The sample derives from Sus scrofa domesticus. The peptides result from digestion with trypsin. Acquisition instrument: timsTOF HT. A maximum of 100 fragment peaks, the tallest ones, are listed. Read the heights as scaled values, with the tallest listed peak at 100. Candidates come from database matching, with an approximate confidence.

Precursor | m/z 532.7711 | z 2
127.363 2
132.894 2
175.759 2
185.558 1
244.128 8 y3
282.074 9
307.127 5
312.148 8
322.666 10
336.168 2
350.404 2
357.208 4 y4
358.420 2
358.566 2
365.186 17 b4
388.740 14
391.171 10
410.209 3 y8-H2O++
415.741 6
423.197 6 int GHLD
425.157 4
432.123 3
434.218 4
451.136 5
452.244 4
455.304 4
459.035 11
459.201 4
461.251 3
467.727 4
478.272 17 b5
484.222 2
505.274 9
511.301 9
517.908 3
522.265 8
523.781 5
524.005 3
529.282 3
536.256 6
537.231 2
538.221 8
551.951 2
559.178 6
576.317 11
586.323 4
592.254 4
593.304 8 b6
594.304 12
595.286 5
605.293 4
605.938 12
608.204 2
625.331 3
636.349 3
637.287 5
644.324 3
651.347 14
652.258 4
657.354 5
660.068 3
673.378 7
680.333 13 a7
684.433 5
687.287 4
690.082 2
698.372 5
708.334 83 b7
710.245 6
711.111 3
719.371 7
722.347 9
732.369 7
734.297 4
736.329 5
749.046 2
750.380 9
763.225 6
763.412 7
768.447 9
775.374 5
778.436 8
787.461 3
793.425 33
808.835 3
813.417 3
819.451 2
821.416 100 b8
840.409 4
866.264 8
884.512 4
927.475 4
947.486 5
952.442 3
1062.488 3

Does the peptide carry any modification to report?
Negative.

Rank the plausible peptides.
{"AVGHLDDLPGA": "95%"}

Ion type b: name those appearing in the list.
b4, b5, b6, b7 and b8.